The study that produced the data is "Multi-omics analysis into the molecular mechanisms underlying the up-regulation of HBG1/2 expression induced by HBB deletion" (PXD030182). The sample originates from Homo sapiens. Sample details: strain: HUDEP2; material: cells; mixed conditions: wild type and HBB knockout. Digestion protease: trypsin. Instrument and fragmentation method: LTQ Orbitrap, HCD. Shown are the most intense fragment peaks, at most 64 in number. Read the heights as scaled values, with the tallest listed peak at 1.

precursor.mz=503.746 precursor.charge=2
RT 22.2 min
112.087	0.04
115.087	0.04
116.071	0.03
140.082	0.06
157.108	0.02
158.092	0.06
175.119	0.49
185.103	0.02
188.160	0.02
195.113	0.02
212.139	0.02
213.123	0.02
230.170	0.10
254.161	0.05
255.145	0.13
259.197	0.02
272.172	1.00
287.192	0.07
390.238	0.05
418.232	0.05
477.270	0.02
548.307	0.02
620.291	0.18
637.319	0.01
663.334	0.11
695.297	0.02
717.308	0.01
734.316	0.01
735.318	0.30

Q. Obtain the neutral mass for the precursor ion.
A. Evaluating 2 × (m/z − 1.00728) gives 1005.477 Da.

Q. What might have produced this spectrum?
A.
* [+229.1629]-GMSDDPR: 0.98

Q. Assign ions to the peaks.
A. 175.119 (y1+); 272.172 (y2+); 287.192 (b1+); 418.232 (b2+); 620.291 (b4+); 735.318 (b5+); 157.108 (y1-H2O+); 158.092 (y1-NH3+); 254.161 (y2-H2O+); 255.145 (y2-NH3+); 717.308 (b5-H2O+); 259.197 (a1+); 390.238 (a2+); 477.270 (a3+); 112.087 (Imm-R-NH3); 230.170 (cleaved tag)

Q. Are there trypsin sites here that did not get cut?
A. No, none.

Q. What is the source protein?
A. SWI/SNF-related matrix-associated actin-dependent regulator of chromatin subfamily A member 4 (SMARCA4, P51532), residues 83 to 89.

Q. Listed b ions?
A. b1, b2, b4 and b5.

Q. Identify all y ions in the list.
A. y1 and y2.